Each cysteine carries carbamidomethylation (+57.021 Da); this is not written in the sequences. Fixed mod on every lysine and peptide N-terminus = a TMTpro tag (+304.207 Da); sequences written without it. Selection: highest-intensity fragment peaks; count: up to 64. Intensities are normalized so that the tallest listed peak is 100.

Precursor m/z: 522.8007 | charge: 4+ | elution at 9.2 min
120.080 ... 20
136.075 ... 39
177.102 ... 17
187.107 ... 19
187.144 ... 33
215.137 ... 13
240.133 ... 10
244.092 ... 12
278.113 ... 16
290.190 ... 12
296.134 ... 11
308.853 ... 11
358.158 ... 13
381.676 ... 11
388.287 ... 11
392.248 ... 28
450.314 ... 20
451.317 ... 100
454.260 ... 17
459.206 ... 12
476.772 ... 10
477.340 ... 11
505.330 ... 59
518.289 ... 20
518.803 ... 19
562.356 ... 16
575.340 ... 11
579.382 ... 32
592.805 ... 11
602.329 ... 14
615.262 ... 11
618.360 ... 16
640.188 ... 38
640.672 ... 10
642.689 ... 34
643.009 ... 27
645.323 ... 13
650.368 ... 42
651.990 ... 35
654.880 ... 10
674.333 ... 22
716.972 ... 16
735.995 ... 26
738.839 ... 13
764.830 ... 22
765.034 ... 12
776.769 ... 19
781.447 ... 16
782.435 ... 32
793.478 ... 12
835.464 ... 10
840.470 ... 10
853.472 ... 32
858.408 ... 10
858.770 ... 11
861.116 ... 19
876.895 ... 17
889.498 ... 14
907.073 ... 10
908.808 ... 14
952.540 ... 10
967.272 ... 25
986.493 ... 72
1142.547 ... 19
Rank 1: SLYNAVTIEDVQK
Certainty: 99%
Competing matches: none in contention
Elemental formula: C81[13C]14H156N18[15N]4O29; Error: -1.1 ppm; Matched intensity: 35%; Cleavages seen: 8 of 12; Protein: Phosphoserine aminotransferase (PSAT1, Q9Y617); Position in protein: 344-356; Measured neutral mass: 2087.174 Da; Order not fixed by the main ion series: Y3-N4, T7-E9, D10-V11
Interpreted peaks: imm(Y) at 136.075 | y(2)(2+) at 290.190 | internal IED at 358.158 | b(1) at 392.248 | y(1) at 451.317 | internal TIED at 459.206 | a(2) at 477.340 | b(2) at 505.330 | p-H2O(4+) at 518.289 | y(2)-NH3 at 562.356 | y(2) at 579.382 | y(8)(2+) at 618.360 | b(4) at 782.435 | y(4) at 793.478 | b(5)-H2O at 835.464 | y(12)-NH3(2+) at 840.470 | b(5) at 853.472 | b(6) at 952.540

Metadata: The sample was sourced from Homo sapiens. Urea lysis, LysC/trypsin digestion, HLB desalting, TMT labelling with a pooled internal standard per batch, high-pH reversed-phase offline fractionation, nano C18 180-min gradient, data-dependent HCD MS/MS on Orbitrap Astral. Sample details: run type: fraction series; material: spinal cord tissue; extract: high-pH reversed-phase peptide fraction; fraction: 87. For digestion, trypsin was used. Instrument: Orbitrap Astral; fragmentation: HCD.